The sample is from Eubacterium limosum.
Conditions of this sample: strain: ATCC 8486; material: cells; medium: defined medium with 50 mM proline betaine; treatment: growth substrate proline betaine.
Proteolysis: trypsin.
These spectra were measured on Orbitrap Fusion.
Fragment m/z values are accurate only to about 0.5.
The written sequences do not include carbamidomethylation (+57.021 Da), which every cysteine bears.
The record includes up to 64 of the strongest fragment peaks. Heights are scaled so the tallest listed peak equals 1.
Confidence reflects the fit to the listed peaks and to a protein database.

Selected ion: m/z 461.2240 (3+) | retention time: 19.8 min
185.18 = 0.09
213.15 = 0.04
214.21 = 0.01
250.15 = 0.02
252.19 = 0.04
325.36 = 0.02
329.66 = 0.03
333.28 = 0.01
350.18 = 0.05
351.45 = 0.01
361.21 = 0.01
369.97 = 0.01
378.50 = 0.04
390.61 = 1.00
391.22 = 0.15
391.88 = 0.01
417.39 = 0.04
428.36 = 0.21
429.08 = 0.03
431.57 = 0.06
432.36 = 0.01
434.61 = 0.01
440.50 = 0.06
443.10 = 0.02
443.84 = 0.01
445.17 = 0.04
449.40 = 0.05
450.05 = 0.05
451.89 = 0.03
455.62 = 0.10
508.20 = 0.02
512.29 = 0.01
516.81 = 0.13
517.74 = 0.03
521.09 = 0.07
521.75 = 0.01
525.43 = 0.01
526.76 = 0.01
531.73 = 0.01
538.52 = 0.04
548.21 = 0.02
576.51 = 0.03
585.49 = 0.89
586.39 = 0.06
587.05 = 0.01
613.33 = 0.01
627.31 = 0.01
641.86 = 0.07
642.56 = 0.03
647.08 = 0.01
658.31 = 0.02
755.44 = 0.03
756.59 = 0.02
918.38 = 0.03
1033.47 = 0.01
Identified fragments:
ion	m/z
y3 +CWR	521.09
y4^2 +H	329.66
y5 +P	755.44
y5^2	378.50
y6 +Y	918.38
y7^2 +N	516.81
y8^2 +H	585.49
y8^3	390.61
y9^2 +L	641.86
y9^3	428.36
b2 +VL	213.15
b3 +H	350.18
a2	185.18
prec-H2O^3	455.62
y5 iso1	756.59
Top candidate: VLHNYPHCWR (99%)
Formula: C63H88N20O14S | Calculated monoisotopic mass: 1380.6510 Da | Precursor mass error: -0.6 ppm | Intensity explained: 72% | Cleavages seen: 7 of 9 | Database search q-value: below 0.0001 | Species: Eubacterium limosum | Order taken from the database: C8-R10